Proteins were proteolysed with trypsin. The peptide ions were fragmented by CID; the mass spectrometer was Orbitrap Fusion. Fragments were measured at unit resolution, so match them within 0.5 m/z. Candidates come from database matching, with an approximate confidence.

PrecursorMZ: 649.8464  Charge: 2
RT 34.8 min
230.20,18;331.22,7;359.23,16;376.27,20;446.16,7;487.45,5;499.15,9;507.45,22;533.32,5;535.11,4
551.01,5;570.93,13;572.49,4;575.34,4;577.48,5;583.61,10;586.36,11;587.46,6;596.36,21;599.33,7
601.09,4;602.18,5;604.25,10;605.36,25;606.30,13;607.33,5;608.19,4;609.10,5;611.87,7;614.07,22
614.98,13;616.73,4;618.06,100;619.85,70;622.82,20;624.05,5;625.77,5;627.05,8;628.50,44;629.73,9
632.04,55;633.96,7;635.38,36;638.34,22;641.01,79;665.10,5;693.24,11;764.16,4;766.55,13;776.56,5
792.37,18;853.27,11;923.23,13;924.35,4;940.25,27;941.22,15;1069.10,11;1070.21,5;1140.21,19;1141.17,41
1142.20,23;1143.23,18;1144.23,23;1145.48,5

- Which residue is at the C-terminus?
  Lysine (K).

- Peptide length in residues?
  Number of residues: 7.

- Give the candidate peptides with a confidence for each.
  {"(tmt)-ESSC(cam)VMK(tmt)": "99%"}

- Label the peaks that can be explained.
  331.22 a1
359.23 b1
376.27 y1
446.16 b2
507.45 y2
533.32 b3
641.01 precursor-H2O²⁺
693.24 b4
766.55 y4
792.37 b5
853.27 y5
923.23 b6
924.35 b6 isotope
940.25 y6
941.22 y6 isotope